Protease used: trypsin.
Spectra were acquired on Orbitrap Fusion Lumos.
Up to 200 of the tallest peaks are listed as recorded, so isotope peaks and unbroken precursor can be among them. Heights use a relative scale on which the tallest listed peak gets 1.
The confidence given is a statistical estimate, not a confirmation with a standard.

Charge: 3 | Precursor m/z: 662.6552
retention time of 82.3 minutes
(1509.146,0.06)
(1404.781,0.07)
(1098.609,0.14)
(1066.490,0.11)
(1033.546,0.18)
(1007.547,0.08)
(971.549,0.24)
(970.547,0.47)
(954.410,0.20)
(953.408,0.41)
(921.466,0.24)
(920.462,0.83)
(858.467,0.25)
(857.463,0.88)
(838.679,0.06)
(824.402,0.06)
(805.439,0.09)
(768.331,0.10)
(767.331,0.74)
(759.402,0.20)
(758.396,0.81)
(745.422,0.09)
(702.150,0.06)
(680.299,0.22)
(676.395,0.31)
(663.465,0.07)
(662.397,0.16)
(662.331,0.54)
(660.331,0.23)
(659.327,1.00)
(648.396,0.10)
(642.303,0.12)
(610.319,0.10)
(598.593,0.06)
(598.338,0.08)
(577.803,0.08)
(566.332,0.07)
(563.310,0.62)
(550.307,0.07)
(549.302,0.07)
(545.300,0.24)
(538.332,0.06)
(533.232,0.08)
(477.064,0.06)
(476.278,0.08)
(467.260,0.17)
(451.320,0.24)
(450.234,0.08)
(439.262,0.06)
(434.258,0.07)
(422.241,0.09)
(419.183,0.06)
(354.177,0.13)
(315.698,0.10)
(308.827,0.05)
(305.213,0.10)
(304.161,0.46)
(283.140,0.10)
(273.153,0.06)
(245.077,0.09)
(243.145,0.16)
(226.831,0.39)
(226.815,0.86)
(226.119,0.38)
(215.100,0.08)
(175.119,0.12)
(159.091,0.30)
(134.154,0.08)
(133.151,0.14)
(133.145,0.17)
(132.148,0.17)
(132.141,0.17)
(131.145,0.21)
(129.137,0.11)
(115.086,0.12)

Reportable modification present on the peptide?
Yes, the following: a TMTpro tag on the N-terminus.

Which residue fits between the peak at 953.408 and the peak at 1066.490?
Spacing 113.082 -> leucine or isoleucine (L/I), residue mass 113.084.

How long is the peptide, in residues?
A total of 15 residues.

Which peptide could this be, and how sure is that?
[TMTpro]-GGGSLEDLWSFNDER
Conf.: almost certain

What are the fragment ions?
- 175.12: y1
- 304.16: y2
- 533.23: y4
- 680.30: y5
- 767.33: y6
- 953.41: y7
- 1066.49: y8
- 476.28: b3
- 563.31: b4
- 676.40: b5
- 805.44: b6
- 920.46: b7
- 1033.55: b8
- 545.30: b4-H2O
- 648.40: a5
- 159.09: imm. W
- 305.21: cleaved tag
- 129.14: reporter
- 131.15: reporter
- 132.14: reporter
- 132.15: reporter
- 133.15: reporter
- 133.15: reporter
- 134.15: reporter
- 768.33: y6 iso1
- 921.47: b7 iso1
- 954.41: y7 iso1

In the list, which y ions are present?
y1, y2, y4, y5, y6, y7 and y8.

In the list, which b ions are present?
b3, b4, b5, b6, b7 and b8.

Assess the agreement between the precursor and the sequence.
That is an error of -0.7 ppm, since the calculated m/z is 662.6557.